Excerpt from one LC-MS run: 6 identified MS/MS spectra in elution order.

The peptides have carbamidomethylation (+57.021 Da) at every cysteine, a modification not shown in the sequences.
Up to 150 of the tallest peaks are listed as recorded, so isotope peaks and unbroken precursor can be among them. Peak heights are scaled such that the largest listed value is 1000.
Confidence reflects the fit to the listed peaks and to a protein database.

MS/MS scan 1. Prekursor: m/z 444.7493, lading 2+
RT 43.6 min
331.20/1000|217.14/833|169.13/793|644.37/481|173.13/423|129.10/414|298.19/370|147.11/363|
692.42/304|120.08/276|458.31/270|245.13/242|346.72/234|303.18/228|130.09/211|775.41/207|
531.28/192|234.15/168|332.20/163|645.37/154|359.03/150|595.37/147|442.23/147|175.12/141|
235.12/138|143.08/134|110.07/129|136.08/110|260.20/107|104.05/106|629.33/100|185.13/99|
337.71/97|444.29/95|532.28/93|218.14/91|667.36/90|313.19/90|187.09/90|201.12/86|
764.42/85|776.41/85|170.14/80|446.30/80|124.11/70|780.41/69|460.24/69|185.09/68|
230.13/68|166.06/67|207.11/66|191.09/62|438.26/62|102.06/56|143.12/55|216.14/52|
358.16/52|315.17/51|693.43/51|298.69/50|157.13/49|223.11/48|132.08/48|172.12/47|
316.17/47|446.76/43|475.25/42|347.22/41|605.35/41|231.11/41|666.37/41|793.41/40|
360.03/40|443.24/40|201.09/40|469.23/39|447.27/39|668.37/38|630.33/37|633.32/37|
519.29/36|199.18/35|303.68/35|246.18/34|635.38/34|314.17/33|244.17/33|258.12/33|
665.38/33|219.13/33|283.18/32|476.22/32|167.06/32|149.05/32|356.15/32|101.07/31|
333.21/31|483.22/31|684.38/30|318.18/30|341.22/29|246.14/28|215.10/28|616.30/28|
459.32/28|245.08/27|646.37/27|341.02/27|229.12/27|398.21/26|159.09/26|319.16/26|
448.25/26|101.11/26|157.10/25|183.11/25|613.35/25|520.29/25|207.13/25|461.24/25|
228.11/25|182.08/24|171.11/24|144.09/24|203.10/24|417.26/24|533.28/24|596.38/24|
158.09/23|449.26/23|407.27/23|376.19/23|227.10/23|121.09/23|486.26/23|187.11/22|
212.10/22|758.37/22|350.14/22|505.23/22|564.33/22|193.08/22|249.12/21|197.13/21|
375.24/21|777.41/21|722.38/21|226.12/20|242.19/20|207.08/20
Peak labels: 147.11 [y1], 234.15 [y2], 331.20 [y3], 460.24 [y4], 531.28 [y5], 644.37 [y6], 775.41 [y7], 245.13 [b2], 129.10 [y1-H2O], 130.09 [y1-NH3], 216.14 [y2-H2O], 313.19 [y3-H2O], 442.23 [y4-H2O], 758.37 [y7-NH3], 217.14 [a2], 316.17 [internal-MLA], 101.11 [K immonium], 102.06 [E immonium], 104.05 [M immonium], 218.14 [a2 iso1], 246.14 [b2 iso1], 332.20 [y3 iso1], 443.24 [y4-H2O iso1], 461.24 [y4 iso1], 645.37 [y6 iso1], 646.37 [y6 iso2], 776.41 [y7 iso1]
Proposed sequence: IMLAEPSK - secure
Modified residues: none
Formula: C39H69N9O12S
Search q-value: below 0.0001
Observed mass: 887.484 Da

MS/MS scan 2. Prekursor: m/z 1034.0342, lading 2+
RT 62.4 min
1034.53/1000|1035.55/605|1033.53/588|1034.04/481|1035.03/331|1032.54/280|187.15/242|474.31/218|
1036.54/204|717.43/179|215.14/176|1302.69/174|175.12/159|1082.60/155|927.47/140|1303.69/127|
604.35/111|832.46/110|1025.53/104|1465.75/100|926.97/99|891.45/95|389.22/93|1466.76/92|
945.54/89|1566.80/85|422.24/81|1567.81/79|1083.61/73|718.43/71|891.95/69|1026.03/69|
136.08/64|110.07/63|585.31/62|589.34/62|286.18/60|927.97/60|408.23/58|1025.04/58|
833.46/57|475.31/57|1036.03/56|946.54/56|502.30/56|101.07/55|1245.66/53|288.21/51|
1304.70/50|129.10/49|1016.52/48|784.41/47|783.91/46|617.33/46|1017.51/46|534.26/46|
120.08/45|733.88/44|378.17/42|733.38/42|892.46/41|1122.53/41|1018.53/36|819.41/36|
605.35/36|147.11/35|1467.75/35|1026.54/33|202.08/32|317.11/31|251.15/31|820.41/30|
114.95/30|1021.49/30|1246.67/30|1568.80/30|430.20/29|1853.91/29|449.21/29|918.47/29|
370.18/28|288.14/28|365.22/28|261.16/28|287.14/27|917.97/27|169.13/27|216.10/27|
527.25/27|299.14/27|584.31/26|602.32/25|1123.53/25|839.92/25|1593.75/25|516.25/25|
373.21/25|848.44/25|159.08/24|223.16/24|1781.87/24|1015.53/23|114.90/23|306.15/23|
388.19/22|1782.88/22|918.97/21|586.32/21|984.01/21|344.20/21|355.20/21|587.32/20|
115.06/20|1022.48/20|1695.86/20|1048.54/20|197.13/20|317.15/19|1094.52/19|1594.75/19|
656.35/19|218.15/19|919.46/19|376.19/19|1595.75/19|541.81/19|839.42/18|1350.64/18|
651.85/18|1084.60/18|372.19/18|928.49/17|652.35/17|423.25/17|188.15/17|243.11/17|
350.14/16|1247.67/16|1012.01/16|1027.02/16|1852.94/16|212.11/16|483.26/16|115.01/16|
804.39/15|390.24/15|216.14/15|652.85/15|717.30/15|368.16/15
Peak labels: 175.12 [y1], 288.21 [y2], 474.31 [y4], 589.34 [y5], 717.43 [y6], 832.46 [y7], 945.54 [y8], 1082.60 [y9], 541.81 [y9++], 1245.66 [y10], 1302.69 [y11], 651.85 [y11++], 1465.75 [y12], 733.38 [y12++], 1566.80 [y13], 783.91 [y13++], 891.45 [y15++], 1852.94 [y16], 926.97 [y16++], 215.14 [b2], 286.18 [b3], 373.21 [b4], 602.32 [b6], 1122.53 [b10], 1350.64 [b12], 1593.75 [b14], 839.42 [y14-NH3++], 917.97 [y16-H2O++], 197.13 [b2-H2O], 355.20 [b4-H2O], 483.26 [b5-H2O], 584.31 [b6-H2O], 804.39 [b8-H2O], 187.15 [a2], 1025.04 [prec-H2O++], 1025.53 [prec-NH3++], 1034.04 [prec++], 159.08 [internal-AS], 216.10 [internal-SQ], 223.16 [internal-HI-CO], 251.15 [internal-HI], 287.14 [internal-ASQ], 299.14 [internal-SQT-H2O], 317.15 [internal-SQT], 388.19 [internal-ASQT], 101.07 [Q immonium], 110.07 [H immonium], 136.08 [Y immonium], 188.15 [a2 iso1], 216.14 [b2 iso1], 475.31 [y4 iso1], 652.35 [y11++ iso1], 652.85 [y11++ iso2], 718.43 [y6 iso1], 733.88 [y12++ iso1], 784.41 [y13++ iso1], 833.46 [y7 iso1], 839.92 [y14-NH3++ iso1], 891.95 [y15++ iso1], 892.46 [y15++ iso2], 918.47 [y16-H2O++ iso1], 918.97 [y16-H2O++ iso2], 927.47 [y16++ iso1], 927.97 [y16++ iso2], 946.54 [y8 iso1], 1026.03 [prec-NH3++ iso1], 1026.54 [prec-NH3++ iso2], 1034.53 [prec++ iso1], 1035.03 [prec++ iso2], 1035.55 [prec++ iso3], 1083.61 [y9 iso1], 1123.53 [b10 iso1], 1246.67 [y10 iso1], 1247.67 [y10 iso2], 1303.69 [y11 iso1], 1304.70 [y11 iso2], 1466.76 [y12 iso1], 1567.81 [y13 iso1], 1568.80 [y13 iso2], 1594.75 [b14 iso1], 1595.75 [b14 iso2]
Proposed sequence: TIASQTYGYHIDKDSVIR - secure
Modified residues: none
Formula: C91H143N25O30
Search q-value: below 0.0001
Observed mass: 2066.054 Da

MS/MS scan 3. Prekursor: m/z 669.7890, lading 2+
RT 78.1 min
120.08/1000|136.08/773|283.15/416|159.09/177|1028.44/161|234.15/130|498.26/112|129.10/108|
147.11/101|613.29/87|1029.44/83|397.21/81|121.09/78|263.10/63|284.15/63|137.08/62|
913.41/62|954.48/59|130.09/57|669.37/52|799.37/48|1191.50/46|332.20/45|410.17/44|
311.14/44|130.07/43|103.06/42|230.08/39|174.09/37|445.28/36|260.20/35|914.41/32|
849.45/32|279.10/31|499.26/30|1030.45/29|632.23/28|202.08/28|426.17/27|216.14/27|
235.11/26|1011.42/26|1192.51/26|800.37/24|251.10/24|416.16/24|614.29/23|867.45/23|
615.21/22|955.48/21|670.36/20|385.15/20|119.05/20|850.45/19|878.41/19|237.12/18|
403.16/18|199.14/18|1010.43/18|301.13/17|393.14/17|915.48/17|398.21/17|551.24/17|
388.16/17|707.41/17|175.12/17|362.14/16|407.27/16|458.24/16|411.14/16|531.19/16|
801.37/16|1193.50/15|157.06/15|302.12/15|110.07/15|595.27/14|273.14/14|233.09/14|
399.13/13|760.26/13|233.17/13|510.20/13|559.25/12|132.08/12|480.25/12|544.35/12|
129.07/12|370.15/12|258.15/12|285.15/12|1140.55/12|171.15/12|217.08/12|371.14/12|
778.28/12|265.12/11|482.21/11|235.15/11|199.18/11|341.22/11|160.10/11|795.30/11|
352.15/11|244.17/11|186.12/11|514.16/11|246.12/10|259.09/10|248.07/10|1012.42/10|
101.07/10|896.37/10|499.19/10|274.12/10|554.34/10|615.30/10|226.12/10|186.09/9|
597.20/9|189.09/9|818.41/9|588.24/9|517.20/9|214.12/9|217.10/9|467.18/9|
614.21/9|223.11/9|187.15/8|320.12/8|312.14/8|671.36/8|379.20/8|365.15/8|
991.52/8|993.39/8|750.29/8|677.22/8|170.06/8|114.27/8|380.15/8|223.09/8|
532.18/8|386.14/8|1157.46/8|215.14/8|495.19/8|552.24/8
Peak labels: 147.11 [y1], 234.15 [y2], 397.21 [y3], 498.26 [y4], 613.29 [y5], 799.37 [y6], 913.41 [y7], 1028.44 [y8], 1191.50 [y9], 311.14 [b2], 426.17 [b3], 129.10 [y1-H2O], 130.09 [y1-NH3], 216.14 [y2-H2O], 379.20 [y3-H2O], 480.25 [y4-H2O], 595.27 [y5-H2O], 1010.43 [y8-H2O], 1011.42 [y8-NH3], 283.15 [a2], 189.09 [internal-DT-CO], 202.08 [internal-DN-CO], 217.08 [internal-DT], 223.11 [internal-YS-CO], 230.08 [internal-DN], 233.09 [internal-YS-H2O], 237.12 [internal-TY-CO], 251.10 [internal-YS], 265.12 [internal-TY], 273.14 [internal-NW-CO], 274.12 [internal-WD-CO], 279.10 [internal-YD], 301.13 [internal-NW], 302.12 [internal-WD], 352.15 [internal-TYS], 362.14 [internal-DTY-H2O], 380.15 [internal-DTY], 385.15 [internal-WDT-H2O], 393.14 [internal-YDN], 403.16 [internal-WDT], 416.16 [internal-DNW], 467.18 [internal-DTYS], 517.20 [internal-NWDT], 531.19 [internal-DNWD], 120.08 [F immonium], 136.08 [Y immonium], 159.09 [W immonium], 121.09 [F immonium iso1], 137.08 [Y immonium iso1], 160.10 [W immonium iso1], 235.15 [y2 iso1], 284.15 [a2 iso1], 285.15 [a2 iso2], 312.14 [b2 iso1], 398.21 [y3 iso1], 499.26 [y4 iso1], 532.18 [internal-DNWD iso1], 614.29 [y5 iso1], 615.30 [y5 iso2], 800.37 [y6 iso1], 801.37 [y6 iso2], 914.41 [y7 iso1], 1012.42 [y8-NH3 iso1], 1029.44 [y8 iso1], 1030.45 [y8 iso2], 1192.51 [y9 iso1]
Proposed sequence: FYDNWDTYSK - secure
Modified residues: none
Formula: C63H79N13O20
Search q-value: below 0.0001
Observed mass: 1337.563 Da

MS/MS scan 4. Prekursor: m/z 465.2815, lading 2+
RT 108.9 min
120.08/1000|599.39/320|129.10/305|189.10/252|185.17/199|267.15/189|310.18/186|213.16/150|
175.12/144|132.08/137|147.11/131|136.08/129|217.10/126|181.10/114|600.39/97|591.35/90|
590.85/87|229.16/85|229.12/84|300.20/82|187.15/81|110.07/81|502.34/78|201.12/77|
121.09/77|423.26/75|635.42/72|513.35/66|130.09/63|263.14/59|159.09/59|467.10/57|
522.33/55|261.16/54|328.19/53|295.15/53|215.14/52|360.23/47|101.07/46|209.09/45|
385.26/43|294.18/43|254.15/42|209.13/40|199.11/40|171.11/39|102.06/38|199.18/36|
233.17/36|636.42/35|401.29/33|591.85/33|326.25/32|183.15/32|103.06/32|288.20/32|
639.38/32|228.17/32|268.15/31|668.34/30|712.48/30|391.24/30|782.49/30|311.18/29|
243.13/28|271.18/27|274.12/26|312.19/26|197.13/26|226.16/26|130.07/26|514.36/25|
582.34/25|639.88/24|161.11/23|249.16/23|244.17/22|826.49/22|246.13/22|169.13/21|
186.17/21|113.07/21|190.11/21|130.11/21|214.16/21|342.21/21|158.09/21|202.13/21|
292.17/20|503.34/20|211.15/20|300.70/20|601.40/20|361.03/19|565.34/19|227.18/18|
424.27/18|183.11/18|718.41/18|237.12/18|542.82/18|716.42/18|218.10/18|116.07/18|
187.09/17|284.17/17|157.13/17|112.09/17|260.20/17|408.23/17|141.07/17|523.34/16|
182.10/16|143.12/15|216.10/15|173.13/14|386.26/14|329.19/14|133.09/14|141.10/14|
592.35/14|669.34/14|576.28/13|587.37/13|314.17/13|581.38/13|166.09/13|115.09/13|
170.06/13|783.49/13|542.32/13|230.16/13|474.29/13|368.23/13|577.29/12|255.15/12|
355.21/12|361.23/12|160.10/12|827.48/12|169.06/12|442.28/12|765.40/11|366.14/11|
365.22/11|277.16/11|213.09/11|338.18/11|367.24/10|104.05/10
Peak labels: 147.11 [y1], 310.18 [y2], 423.26 [y3], 522.33 [y4], 635.42 [y5], 782.49 [y6], 295.15 [b2], 408.23 [b3], 129.10 [y1-H2O], 130.09 [y1-NH3], 292.17 [y2-H2O], 267.15 [a2], 326.25 [internal-IVI], 360.23 [internal-FIV], 120.08 [F immonium], 136.08 [Y immonium], 121.09 [F immonium iso1], 130.11 [y1-H2O iso1], 268.15 [a2 iso1], 311.18 [y2 iso1], 361.23 [internal-FIV iso1], 424.27 [y3 iso1], 523.34 [y4 iso1], 636.42 [y5 iso1], 783.49 [y6 iso1]
Proposed sequence: FFIVIYK - secure
Modified residues: none
Formula: C50H72N8O9
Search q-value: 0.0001
Observed mass: 928.548 Da

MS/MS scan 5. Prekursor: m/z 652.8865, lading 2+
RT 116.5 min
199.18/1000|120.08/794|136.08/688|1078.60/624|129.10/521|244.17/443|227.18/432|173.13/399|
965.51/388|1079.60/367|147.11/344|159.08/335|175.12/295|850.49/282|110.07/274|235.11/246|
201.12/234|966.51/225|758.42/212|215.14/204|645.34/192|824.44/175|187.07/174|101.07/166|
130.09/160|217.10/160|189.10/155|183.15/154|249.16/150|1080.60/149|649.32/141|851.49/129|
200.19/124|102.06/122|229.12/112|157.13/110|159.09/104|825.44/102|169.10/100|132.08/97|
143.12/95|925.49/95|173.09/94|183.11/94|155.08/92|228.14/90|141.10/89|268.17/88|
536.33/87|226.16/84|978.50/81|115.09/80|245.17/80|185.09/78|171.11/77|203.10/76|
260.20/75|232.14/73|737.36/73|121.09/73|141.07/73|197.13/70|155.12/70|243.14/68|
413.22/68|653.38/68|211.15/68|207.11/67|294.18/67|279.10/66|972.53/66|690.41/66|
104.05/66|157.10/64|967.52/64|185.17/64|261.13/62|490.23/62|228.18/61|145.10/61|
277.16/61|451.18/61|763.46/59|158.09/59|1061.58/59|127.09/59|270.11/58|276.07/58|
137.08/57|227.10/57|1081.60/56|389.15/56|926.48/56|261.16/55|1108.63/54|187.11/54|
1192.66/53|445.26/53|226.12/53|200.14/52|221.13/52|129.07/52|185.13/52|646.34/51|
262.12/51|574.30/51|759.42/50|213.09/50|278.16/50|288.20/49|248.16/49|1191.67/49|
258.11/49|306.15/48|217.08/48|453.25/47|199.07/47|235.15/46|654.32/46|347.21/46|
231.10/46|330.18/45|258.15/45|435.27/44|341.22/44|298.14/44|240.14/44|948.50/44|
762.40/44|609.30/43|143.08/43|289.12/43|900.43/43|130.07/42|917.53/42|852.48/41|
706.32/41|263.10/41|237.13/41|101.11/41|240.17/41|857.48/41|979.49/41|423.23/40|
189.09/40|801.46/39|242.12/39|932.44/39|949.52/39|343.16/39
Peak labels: 175.12 [y1], 288.20 [y2], 435.27 [y3], 536.33 [y4], 763.46 [y6], 850.49 [y7], 965.51 [y8], 1078.60 [y9], 1191.67 [y10], 227.18 [b2], 158.09 [y1-NH3], 948.50 [y8-NH3], 1061.58 [y9-NH3], 852.48 [b8-H2O], 199.18 [a2], 120.08 [F immonium], 121.09 [F immonium iso1], 200.19 [a2 iso1], 228.18 [b2 iso1], 851.49 [y7 iso1], 966.51 [y8 iso1], 967.52 [y8 iso2], 1079.60 [y9 iso1], 1080.60 [y9 iso2], 1081.60 [y9 iso3], 1192.66 [y10 iso1]
Proposed sequence: IIIDSNLTFIR - secure
Modified residues: none
Formula: C60H101N15O17
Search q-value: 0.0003
Observed mass: 1303.758 Da

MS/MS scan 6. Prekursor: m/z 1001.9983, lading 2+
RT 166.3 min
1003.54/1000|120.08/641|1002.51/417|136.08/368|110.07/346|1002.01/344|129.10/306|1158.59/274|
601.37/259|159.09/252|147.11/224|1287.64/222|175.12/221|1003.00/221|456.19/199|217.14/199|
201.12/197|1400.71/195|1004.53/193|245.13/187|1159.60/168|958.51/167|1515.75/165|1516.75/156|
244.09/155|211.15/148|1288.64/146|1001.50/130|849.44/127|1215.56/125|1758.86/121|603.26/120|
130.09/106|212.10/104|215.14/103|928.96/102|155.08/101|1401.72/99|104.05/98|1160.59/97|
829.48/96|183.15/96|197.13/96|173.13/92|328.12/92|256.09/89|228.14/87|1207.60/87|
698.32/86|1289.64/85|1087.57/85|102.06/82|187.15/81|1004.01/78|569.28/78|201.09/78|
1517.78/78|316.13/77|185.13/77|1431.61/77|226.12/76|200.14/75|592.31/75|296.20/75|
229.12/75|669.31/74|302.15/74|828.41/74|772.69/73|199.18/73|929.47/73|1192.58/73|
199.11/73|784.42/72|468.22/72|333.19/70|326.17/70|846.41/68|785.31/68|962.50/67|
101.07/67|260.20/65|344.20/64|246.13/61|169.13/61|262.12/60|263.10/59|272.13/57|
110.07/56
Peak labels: 175.12 [y1], 601.37 [y5], 829.48 [y7], 958.51 [y8], 1087.57 [y9], 1158.59 [y10], 1287.64 [y11], 1400.71 [y12], 1515.75 [y13], 1758.86 [y15], 245.13 [b2], 302.15 [b3], 603.26 [b5], 698.32 [b6-H2O], 217.14 [a2], 456.19 [internal-PGWD], 569.28 [internal-PGWDI], 102.06 [E immonium], 120.08 [F immonium], 159.09 [W immonium], 246.13 [b2 iso1], 1159.60 [y10 iso1], 1160.59 [y10 iso2], 1288.64 [y11 iso1], 1289.64 [y11 iso2], 1401.72 [y12 iso1], 1516.75 [y13 iso1]
Proposed sequence: FPGWDIEAEELDAELLR - secure
Modified residues: none
Formula: C91H135N21O30
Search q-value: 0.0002
Observed mass: 2001.982 Da

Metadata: organism=Candida albicans. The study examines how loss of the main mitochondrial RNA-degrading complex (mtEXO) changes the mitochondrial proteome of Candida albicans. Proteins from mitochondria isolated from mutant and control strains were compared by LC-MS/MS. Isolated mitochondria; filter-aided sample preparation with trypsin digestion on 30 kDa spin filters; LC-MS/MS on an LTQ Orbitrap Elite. Experimental condition: material: isolated mitochondria; extract: FASP trypsin digest. The sample was digested using trypsin. The measurements used LTQ Orbitrap Elite as the mass spectrometer and HCD for fragmentation.